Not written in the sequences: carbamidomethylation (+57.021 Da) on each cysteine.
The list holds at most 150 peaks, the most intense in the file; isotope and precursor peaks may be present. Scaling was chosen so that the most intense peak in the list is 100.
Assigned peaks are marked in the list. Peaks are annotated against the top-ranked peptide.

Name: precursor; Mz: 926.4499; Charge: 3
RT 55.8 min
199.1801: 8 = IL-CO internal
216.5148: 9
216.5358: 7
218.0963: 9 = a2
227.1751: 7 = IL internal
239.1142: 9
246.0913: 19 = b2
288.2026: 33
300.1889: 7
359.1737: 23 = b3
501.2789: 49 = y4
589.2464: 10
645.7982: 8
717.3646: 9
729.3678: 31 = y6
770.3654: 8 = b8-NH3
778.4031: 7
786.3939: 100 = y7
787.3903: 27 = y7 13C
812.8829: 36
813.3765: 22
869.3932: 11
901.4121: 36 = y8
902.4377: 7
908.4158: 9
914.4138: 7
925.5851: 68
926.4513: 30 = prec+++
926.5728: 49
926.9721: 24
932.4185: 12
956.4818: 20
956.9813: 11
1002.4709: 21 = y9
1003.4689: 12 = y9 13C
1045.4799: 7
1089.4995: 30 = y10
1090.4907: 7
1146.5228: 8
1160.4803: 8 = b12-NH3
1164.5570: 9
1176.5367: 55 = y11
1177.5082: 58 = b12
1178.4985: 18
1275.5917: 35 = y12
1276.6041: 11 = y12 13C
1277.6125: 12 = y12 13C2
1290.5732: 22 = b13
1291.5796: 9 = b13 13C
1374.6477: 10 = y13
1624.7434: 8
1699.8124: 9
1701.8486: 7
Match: NMITGAAQM(ox)DGAILVVSSTDGPMPQTR
Confidence in the match: 99%
Also possible: none in contention
PTMs: oxidation on M9; Matched intensity: 58%; Cleavages seen: 13 of 26; Precursor neutral mass: 2776.328 Da

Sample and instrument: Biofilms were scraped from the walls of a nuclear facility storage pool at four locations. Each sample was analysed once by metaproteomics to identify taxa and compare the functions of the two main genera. Experimental condition: organism: biofilm bacterial community (Sphingomonas, Caulobacter, Acidovorax); material: biofilm scraped from pool wall; setting: storage pool for radioactive materials in a nuclear facility. Digested with trypsin. The experiment used Q Exactive HF as its mass spectrometer.